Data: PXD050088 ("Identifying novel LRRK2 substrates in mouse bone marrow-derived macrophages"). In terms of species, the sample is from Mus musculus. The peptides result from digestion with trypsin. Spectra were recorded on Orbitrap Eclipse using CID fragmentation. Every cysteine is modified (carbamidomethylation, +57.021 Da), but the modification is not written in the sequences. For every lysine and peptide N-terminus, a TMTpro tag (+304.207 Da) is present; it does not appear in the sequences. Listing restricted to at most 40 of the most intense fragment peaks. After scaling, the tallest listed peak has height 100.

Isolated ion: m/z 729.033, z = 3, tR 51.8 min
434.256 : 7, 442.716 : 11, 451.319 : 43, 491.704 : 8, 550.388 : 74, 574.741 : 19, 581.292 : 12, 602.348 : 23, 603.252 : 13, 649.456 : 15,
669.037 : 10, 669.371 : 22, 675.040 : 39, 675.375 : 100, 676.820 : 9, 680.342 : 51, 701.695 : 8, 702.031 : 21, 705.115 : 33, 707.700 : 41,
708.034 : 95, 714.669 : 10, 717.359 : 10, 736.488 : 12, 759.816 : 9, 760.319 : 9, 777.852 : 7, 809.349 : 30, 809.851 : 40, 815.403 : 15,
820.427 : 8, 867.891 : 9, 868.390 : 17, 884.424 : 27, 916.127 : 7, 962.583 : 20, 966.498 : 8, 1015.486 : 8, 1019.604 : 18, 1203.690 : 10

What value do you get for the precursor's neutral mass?
Mass (neutral) 2184.077 Da, computed as (m/z − 1.00728) × 3.

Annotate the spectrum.
708.034: p-CH4SO+++ 13C, 550.388: y2, 451.319: y1, 707.700: p-CH4SO+++, 809.851: b12-H2O++ 13C, 809.349: b12-H2O++, 884.424: b5-H3PO4, 602.348: y9++, 962.583: y6, 574.741: b7-H2O++, 1019.604: y7, 868.390: b13++ 13C, 815.403: b4, 649.456: y3, 603.252: b8-H2O++, 736.488: y4, 581.292: b2, 442.716: b5-H3PO4++, 1203.690: y9, 760.319: b11-H2O++ 13C, 759.816: b11-H2O++, 867.891: b13++, 491.704: b5++, 434.256: b1

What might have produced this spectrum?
{"EM[Oxidation]PHS[Phospho]PSGPESVVK": "confident, 99%"}

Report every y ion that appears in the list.
y1, y2, y3, y4, y6, y7 and y9.

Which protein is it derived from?
Sp110 nuclear body protein (Sp110, Q8BVK9), residues 210 to 223; it is shared, with other genes numbering 1.

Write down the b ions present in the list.
b1, b2, b4, b5 and b13.